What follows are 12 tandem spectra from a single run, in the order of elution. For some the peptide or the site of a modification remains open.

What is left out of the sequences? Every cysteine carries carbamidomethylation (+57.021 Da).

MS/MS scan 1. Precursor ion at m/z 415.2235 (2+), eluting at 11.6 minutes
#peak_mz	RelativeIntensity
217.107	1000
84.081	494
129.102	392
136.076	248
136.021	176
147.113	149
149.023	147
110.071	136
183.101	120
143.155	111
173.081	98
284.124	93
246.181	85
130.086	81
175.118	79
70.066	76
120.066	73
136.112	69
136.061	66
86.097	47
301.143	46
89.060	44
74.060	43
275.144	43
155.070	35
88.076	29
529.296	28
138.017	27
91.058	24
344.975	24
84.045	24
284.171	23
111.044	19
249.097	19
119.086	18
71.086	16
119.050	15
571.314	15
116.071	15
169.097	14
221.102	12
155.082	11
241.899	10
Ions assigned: 147.113 [y1 +K] | 246.181 [y2 +V] | 529.296 [y5 +PAD] | 129.102 [y1-H2O] | 130.086 [y1-NH3] | 169.097 [b2-NH3] | 284.124 [b3-NH3] | 70.066 [imm P] | 84.081 [imm K-NH3]
Peptide matches:
  KGDPADVK 0.65

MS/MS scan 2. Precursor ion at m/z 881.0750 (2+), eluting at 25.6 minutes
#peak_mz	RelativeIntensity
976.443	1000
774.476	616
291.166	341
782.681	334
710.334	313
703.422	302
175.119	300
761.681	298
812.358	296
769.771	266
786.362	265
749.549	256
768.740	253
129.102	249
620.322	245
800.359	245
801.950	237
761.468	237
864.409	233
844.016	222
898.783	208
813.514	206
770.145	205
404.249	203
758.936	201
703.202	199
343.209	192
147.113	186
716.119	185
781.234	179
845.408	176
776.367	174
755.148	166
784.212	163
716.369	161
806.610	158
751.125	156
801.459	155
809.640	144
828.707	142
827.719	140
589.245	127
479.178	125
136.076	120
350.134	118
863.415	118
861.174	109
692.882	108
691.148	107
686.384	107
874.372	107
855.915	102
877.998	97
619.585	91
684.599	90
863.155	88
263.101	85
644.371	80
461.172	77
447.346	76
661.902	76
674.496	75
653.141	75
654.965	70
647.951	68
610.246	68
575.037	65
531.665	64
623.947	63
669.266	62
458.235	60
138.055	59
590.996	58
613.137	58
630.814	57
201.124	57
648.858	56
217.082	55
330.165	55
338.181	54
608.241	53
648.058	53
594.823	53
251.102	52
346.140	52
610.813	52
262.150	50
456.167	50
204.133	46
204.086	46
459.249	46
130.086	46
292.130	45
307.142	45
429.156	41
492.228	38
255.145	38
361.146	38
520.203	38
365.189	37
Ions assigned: none
Peptide matches: unidentified

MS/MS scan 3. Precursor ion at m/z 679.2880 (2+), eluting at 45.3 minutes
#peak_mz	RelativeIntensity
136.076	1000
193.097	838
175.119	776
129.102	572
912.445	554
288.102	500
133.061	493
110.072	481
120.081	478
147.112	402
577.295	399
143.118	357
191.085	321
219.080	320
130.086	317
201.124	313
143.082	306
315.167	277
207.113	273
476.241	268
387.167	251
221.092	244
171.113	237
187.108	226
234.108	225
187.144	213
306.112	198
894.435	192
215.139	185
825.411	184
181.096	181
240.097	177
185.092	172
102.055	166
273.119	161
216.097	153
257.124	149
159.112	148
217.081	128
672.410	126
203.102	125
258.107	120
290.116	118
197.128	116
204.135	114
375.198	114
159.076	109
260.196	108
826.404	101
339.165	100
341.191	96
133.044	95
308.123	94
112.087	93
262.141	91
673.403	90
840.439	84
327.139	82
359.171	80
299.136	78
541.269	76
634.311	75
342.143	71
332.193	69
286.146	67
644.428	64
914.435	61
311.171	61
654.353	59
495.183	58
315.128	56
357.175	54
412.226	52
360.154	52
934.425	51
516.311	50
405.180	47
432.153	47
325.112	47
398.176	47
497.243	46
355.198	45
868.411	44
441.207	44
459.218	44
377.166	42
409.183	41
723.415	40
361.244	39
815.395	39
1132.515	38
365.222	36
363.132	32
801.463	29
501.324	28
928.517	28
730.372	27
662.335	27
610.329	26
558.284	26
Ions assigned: none
Peptide matches: unassigned

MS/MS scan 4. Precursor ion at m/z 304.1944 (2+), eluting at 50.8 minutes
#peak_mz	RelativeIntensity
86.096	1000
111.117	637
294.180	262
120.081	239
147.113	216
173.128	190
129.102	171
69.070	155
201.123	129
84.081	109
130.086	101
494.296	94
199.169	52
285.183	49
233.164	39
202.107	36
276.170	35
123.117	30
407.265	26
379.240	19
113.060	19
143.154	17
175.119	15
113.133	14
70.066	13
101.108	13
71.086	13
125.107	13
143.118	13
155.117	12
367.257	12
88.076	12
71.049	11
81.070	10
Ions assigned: none
Peptide matches: no peptide assigned

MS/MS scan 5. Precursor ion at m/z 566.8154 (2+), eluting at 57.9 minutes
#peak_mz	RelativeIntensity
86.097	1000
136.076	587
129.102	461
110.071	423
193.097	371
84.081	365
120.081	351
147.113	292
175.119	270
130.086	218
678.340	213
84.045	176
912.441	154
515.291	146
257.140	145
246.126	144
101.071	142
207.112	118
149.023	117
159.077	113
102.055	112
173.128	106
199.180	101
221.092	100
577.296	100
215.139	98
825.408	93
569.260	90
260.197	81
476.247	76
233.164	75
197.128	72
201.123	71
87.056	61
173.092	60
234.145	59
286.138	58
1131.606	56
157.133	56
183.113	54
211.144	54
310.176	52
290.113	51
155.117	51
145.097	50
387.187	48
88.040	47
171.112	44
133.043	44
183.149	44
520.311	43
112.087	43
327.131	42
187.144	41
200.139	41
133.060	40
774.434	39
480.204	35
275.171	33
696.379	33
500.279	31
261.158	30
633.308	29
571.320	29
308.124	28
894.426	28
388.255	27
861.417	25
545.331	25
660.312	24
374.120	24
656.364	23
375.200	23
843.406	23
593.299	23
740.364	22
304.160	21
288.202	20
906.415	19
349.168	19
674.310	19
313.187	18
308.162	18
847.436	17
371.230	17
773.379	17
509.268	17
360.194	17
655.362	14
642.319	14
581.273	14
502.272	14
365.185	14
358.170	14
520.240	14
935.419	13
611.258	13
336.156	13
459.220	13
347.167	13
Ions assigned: none
Peptide matches: unidentified

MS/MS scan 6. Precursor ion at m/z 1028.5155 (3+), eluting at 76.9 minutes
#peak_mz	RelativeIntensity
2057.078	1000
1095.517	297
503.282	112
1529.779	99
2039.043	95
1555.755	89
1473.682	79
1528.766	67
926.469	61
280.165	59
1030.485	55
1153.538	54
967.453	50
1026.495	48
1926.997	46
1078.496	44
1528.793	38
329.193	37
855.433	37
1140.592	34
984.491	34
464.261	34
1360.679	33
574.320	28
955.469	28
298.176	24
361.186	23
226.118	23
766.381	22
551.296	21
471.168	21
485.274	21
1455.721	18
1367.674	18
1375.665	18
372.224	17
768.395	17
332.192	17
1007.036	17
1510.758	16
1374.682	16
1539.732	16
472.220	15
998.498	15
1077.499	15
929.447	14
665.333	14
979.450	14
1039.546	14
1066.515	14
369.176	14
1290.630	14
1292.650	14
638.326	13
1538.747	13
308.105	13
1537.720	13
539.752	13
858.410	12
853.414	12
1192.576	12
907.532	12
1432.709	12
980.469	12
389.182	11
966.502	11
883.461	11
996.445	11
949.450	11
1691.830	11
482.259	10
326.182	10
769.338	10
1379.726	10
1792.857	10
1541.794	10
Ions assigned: none
Peptide matches: unassigned

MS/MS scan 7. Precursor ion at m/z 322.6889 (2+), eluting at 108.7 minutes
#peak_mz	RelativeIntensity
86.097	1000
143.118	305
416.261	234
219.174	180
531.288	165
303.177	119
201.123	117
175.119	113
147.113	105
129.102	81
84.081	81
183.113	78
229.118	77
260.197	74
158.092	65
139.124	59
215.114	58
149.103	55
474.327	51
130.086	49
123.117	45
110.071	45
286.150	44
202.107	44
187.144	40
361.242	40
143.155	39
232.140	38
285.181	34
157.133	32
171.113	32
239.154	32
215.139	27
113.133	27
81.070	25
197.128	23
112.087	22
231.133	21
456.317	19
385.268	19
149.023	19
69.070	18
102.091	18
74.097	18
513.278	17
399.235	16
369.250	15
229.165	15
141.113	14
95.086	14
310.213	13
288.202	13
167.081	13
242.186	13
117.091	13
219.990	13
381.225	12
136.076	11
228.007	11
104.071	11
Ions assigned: none
Peptide matches: none found

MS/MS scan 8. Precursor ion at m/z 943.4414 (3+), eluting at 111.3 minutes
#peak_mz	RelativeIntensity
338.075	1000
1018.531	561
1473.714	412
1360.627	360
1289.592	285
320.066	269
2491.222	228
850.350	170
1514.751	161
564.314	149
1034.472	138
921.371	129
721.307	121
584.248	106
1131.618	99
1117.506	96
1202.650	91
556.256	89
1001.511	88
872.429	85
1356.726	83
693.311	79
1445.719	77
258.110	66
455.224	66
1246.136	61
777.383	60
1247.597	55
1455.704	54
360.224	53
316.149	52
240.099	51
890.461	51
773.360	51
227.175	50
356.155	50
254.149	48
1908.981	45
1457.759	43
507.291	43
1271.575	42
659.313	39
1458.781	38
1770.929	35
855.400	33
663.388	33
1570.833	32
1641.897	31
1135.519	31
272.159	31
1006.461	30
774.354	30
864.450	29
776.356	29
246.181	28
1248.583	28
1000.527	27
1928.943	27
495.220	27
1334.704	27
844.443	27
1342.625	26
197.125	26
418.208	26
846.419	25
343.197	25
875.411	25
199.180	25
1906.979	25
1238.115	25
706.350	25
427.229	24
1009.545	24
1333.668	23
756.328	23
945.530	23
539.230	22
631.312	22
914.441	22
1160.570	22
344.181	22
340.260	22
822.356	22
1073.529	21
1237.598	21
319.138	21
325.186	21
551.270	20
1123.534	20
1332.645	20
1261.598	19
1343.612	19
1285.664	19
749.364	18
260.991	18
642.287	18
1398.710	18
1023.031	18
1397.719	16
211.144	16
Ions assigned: none
Peptide matches: no reliable match

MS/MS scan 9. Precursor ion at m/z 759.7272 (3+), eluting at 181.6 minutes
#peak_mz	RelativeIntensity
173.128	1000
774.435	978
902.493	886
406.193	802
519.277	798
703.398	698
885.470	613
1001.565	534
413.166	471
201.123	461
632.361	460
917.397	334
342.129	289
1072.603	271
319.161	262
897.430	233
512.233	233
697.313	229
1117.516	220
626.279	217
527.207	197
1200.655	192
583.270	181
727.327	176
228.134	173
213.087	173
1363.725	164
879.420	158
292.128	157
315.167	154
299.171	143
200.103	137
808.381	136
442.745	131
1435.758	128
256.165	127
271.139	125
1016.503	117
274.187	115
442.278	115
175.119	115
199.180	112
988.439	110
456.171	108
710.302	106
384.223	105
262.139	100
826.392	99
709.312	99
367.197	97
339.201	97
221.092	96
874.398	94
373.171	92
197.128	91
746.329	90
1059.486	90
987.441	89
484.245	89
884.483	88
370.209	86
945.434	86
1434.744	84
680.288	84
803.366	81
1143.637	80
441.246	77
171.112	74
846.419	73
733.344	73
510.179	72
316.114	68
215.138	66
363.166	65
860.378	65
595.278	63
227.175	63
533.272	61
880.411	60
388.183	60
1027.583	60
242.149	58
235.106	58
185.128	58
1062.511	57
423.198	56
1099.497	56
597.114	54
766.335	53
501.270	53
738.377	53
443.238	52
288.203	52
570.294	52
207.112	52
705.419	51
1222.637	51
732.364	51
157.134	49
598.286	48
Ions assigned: none
Peptide matches: no peptide assigned

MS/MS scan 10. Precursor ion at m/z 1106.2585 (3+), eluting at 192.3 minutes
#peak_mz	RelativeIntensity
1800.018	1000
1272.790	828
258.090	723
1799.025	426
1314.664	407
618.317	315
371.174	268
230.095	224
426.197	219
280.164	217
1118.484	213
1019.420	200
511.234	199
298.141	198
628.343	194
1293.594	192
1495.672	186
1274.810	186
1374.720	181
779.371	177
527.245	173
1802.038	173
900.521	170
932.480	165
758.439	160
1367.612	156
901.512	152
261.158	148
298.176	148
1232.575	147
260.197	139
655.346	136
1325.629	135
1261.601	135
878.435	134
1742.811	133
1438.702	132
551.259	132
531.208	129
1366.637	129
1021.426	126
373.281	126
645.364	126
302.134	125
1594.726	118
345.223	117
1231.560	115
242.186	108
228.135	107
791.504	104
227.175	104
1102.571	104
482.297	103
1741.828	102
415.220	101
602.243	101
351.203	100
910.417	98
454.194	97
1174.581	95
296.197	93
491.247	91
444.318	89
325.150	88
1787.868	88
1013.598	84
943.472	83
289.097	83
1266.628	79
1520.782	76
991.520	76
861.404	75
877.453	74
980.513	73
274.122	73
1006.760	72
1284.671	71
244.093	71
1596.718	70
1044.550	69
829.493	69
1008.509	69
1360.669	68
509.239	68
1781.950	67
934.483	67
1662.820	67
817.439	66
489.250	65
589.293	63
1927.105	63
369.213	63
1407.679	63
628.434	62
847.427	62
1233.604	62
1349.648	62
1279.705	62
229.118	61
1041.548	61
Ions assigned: none
Peptide matches: unassigned

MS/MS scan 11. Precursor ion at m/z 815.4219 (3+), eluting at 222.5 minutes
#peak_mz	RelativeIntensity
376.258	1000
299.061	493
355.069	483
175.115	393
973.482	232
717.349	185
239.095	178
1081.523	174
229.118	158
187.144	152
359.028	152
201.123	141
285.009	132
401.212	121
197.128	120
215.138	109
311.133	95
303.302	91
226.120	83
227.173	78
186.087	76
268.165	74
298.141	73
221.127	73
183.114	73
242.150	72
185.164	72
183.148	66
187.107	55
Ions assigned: none
Peptide matches: no confident match

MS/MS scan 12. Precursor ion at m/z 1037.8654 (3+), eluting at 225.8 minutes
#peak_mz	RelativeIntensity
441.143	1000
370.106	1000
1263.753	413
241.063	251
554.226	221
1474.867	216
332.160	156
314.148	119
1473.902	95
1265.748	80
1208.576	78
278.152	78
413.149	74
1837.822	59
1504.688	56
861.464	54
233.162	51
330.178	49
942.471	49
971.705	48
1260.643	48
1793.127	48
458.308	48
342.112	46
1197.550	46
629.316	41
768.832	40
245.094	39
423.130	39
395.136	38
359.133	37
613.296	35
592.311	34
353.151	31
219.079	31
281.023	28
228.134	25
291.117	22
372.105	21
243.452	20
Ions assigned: none
Peptide matches: no peptide assigned

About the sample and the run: Sample from Schistosoma mansoni. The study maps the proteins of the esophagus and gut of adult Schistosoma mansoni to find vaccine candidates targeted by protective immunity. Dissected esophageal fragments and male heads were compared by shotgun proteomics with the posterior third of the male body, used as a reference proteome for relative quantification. The sample: material: male head; time: adult, 45 days after mouse infection; sex: male. The sample was digested using trypsin.